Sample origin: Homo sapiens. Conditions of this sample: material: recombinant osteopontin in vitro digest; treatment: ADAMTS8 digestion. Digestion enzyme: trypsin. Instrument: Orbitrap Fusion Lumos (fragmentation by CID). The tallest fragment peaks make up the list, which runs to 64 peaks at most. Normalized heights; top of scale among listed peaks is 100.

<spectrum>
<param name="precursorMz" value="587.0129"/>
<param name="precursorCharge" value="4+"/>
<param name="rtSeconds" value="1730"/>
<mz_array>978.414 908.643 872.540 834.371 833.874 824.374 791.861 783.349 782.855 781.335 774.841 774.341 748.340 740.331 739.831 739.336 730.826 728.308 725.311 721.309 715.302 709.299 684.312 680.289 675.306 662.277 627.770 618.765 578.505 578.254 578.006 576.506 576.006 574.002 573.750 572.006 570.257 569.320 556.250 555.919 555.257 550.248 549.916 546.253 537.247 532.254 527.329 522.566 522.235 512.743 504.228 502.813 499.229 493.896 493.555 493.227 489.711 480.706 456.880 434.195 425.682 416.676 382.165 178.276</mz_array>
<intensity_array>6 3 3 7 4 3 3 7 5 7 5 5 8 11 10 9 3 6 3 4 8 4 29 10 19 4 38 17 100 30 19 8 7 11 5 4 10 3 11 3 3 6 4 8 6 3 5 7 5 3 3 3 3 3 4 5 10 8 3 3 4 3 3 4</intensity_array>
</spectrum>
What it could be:
* GKDSYETS[Dehydrated]QLDDQSAETHSHK (25%)
* GKDSYET[Dehydrated]SQLDDQSAETHSHK (5%)
* none of these (70%)
Neutral mass: 2344.022 Da
Assigned peaks under the best match: 382.165 is b7-H2O 2+; 416.676 is b8-H2O 2+; 425.682 is b8 2+; 480.706 is b9-H2O 2+; 489.711 is b9 2+; 499.229 is y13 3+; 504.228 is y9-NH3 2+; 512.743 is y9 2+; 522.235 is y14 3+; 522.566 is y14 3+ iso1; 537.247 is b10-H2O 2+; 546.253 is b10 2+; 555.919 is y15 3+; 570.257 is y10 2+; 618.765 is y11-H2O 2+; 627.770 is y11 2+; 662.277 is b6-H2O; 675.306 is y12-H2O 2+; 680.289 is b6; 684.312 is y12 2+; 725.311 is b13 2+; 739.336 is y13-H2O 2+; 739.831 is y13-NH3 2+; 740.331 is y13-NH3 2+ iso1; 748.340 is y13 2+; 774.341 is y14-NH3 2+; 774.841 is y14-NH3 2+ iso1; 781.335 is b7; 782.855 is y14 2+; 824.374 is y15-H2O 2+; 978.414 is b9